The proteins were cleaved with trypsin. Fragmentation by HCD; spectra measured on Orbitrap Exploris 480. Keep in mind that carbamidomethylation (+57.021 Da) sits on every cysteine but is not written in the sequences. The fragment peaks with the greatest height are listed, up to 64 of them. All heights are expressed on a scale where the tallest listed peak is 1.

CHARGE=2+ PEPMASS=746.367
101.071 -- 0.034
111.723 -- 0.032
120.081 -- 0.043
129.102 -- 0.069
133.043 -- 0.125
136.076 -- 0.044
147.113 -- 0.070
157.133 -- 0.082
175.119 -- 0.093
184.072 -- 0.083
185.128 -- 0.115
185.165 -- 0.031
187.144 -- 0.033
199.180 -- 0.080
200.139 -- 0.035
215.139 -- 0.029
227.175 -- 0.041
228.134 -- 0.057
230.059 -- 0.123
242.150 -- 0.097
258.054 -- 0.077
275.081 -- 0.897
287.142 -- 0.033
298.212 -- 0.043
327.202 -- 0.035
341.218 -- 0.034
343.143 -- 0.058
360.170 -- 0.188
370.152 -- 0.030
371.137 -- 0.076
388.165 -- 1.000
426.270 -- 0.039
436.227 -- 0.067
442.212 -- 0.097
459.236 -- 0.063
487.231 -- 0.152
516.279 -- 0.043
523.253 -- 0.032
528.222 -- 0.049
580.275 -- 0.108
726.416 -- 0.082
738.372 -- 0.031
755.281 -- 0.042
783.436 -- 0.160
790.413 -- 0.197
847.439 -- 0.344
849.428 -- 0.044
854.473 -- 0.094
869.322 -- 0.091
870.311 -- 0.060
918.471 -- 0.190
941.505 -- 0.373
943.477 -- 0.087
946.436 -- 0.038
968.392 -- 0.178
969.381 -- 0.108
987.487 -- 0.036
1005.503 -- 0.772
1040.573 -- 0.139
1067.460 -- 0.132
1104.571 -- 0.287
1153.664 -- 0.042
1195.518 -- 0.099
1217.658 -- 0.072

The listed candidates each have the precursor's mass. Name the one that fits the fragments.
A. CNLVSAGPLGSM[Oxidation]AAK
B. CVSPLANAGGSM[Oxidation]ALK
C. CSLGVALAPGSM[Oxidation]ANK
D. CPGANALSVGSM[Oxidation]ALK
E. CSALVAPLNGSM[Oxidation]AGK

Answer: A

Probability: 98%
Explained peaks:
  388.17 b3
  275.08 b2
  1005.50 y11
  941.51 y11-CH4SO
  847.44 y9
  1104.57 y12
  790.41 y8
  918.47 y10
  360.17 a3
  783.44 y9-CH4SO
  487.23 b4
  1040.57 y12-CH4SO
  133.04 a1
  580.28 y6
  854.47 y10-CH4SO
  726.42 y8-CH4SO
  258.05 b2-NH3
  371.14 b3-NH3
  1217.66 y13
  147.11 y1
  129.10 y1-H2O
  459.24 a4
  228.13 int. NL
  516.28 y6-CH4SO
  1153.66 y13-CH4SO
  987.49 y11-H2O
  200.14 y2-H2O
  327.20 int. NLV
  523.25 y5
  370.15 b3-H2O